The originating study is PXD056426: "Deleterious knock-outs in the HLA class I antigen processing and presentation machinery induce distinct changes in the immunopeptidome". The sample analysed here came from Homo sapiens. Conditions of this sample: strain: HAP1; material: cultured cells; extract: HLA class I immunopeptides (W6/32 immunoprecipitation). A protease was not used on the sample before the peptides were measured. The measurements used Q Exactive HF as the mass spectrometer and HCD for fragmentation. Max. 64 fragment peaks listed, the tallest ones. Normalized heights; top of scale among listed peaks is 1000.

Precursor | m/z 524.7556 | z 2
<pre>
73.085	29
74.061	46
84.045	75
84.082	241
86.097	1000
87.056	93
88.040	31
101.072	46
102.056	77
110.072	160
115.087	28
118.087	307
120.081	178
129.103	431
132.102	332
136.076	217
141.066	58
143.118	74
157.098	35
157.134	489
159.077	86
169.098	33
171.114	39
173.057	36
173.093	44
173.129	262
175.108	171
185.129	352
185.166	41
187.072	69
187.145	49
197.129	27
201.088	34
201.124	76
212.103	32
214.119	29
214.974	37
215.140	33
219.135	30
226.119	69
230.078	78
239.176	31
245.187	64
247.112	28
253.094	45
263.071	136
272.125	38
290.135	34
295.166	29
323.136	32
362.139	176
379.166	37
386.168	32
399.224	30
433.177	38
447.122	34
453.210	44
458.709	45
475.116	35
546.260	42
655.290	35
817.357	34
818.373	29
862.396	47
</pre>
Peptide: ALVDM[Oxidation]VNDGV
Conf.: high
Mods: oxidation on M5
Formula: C43H73N11O17S
Taxon: Homo sapiens
Precursor neutral mass: 1047.497 Da
Stretches of unproven order: A1-L2, V3-D4, V6-N7
Fragment matches: 86.097 imm(L/I) | 87.056 imm(N) | 88.040 imm(D) | 118.087 y1 | 157.098 y2-18 | 157.134 a2 | 175.108 y2 | 185.129 b2 | 272.125 y3-18 | 290.135 y3 | 362.139 VDM[Oxidation] internal | 386.168 y4-18 | 399.224 b4 | 546.260 b5